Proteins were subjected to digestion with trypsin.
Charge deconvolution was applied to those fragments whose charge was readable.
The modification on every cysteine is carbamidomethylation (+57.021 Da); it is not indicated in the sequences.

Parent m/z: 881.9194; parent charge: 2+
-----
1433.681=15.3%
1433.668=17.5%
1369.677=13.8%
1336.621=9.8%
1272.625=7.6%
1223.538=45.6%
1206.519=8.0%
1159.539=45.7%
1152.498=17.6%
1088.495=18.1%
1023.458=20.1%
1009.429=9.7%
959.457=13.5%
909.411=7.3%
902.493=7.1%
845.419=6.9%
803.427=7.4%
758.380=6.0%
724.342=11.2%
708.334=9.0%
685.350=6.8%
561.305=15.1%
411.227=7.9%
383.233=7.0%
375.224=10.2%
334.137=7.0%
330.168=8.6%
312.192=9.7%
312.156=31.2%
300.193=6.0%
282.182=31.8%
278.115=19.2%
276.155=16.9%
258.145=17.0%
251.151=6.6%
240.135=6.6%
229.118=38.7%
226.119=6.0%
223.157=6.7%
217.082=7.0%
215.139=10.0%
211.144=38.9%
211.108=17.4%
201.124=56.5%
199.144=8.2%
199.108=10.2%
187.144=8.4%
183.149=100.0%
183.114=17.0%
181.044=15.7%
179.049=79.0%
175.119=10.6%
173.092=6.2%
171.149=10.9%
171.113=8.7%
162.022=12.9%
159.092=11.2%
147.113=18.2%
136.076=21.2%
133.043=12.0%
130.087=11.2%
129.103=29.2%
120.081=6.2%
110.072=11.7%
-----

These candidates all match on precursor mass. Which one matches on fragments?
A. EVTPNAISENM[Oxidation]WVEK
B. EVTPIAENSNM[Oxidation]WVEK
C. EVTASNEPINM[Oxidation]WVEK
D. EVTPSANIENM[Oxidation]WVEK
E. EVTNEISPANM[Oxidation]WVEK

Final answer: B, EVTPIAENSNM[Oxidation]WVEK. Count the b and y ions that match: 9 for A, 13 for B, 8 for C, 9 for D and 8 for E.

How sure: 0.99
Peak assignments:
129.103	y1-H2O
130.087	y1-NH3
147.113	y1
159.092	imm(W)
201.124	a2
211.108	b2-H2O
229.118	b2
258.145	y2-H2O
276.155	y2
282.182	internal PIA
312.156	b3-H2O
312.192	internal TPI
330.168	b3
375.224	y3
411.227	internal PIAE
561.305	y4
708.334	y5
758.380	y6-CH4SO
845.419	y7-CH4SO
909.411	y7
959.457	y8-CH4SO
1023.458	y8
1088.495	y9-CH4SO
1152.498	y9
1159.539	y10-CH4SO
1206.519	y10-NH3
1223.538	y10
1272.625	y11-CH4SO
1336.621	y11
1369.677	y12-CH4SO
1433.668	y12